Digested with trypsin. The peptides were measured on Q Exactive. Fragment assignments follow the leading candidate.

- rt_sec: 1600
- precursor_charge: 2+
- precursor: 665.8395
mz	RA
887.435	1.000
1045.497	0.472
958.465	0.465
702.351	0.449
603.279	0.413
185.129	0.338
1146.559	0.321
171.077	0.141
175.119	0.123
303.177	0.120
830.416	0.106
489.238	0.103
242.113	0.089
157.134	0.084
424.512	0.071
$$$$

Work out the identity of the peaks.
157.13 is a2, 175.12 is y1, 185.13 is b2, 303.18 is y2, 489.24 is y4, 603.28 is y5, 702.35 is y6, 830.42 is y7, 887.44 is y8, 958.47 is y9, 1045.50 is y10, 1146.56 is y11

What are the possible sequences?
1. LATSAGQVNGEQR	0.99

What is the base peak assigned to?
mz=887.435; ion=y8; description=the last 8 residues (GQVNGEQR), charge 1+